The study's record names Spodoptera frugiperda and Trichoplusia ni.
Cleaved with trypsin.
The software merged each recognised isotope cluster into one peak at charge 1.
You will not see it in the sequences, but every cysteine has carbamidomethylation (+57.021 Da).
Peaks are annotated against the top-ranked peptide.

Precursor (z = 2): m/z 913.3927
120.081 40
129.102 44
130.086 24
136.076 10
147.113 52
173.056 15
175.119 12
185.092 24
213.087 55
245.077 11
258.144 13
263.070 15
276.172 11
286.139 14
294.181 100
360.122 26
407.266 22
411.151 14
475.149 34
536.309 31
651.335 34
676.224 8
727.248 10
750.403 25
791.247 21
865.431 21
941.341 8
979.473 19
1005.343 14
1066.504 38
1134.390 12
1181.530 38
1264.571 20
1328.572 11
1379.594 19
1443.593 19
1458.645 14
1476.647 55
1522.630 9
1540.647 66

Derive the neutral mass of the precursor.
1824.771 Da, which is the difference m/z − 1.00728 multiplied by 2.

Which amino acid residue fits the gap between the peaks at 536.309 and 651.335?
The match is aspartate (D): gap 115.026, residue mass 115.027.

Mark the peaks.
120.081 (imm F), 129.102 (y1-H2O), 130.086 (y1-NH3), 147.113 (y1), 173.056 (b2), 185.092 (internal PD-CO), 213.087 (internal PD), 245.077 (internal DE), 258.144 (a3), 263.070 (internal DM(+15.99)), 276.172 (y2-H2O), 286.139 (b3), 294.181 (y2), 360.122 (internal PDM(+15.99)), 407.266 (y3), 475.149 (internal PDM(+15.99)D), 536.309 (y4), 651.335 (y5), 676.224 (internal PDM(+15.99)DSN), 750.403 (y6), 865.431 (y7), 979.473 (y8), 1066.504 (y9), 1181.530 (y10), 1264.571 (y11-CH4SO), 1328.572 (y11), 1379.594 (y12-CH4SO), 1443.593 (y12), 1476.647 (y13-CH4SO), 1522.630 (y13-H2O), 1540.647 (y13)

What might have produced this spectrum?
DGLPDM(+15.99)DSNDVDEIFK
Confidence in the match: 99%

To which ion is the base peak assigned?
The peak at m/z 294.181 is y2: the last 2 residues (FK), charge 1+.

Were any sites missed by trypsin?
None.

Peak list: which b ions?
b2 and b3.